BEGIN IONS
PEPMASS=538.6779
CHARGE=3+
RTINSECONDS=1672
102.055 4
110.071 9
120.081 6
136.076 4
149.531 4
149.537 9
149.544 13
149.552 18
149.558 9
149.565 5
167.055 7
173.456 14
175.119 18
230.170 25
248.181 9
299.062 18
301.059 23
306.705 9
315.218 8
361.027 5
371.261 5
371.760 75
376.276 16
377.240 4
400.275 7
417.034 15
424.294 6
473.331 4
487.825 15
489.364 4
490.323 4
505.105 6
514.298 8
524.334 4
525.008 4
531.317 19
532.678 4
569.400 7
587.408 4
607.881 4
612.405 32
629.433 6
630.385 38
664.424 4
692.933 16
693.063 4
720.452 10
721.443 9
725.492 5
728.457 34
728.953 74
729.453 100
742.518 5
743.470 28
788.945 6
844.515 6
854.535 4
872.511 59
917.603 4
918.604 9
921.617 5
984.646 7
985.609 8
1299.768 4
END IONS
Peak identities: 102.06 imm(E) | 175.12 y1 | 230.17 cleaved tag | 306.71 y3-NH3++ | 315.22 y3++ | 371.76 y4++ | 400.28 b2 | 531.32 b3 | 532.68 precursor-H2O+++ | 607.88 y8++ | 612.41 y3-NH3 | 629.43 y3 | 630.39 b4 | 664.42 y9++ | 720.45 b9++ | 725.49 y4-NH3 | 742.52 y4 | 743.47 b5 | 844.52 a6 | 854.54 y5-NH3 | 872.51 b6 | 984.65 y6 | 985.61 b7
Rank 1: (+229.16)-GLMVLELPK(+229.16)R
Reliability: 99%
Modifications: a TMT 6/10/11-plex tag on the N-terminus and a TMT 6/10/11-plex tag on K9 | Theoretical neutral mass: 1613.0104 Da | Explained intensity: 42% | Bond coverage: 8 of 9 | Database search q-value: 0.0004 | Source protein: Nuclear pore complex protein Nup88 (NUP88, Q99567) | Protein's organism: Homo sapiens | Neutral mass: 1613.012 Da

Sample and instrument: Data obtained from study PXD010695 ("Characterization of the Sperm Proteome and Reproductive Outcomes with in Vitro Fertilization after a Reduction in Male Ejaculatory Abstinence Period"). The biological material was derived from Homo sapiens. Sample details: material: sperm from semen; clinical group: normal. Proteins were proteolysed with trypsin. Instrument: Orbitrap Fusion (fragmentation by HCD).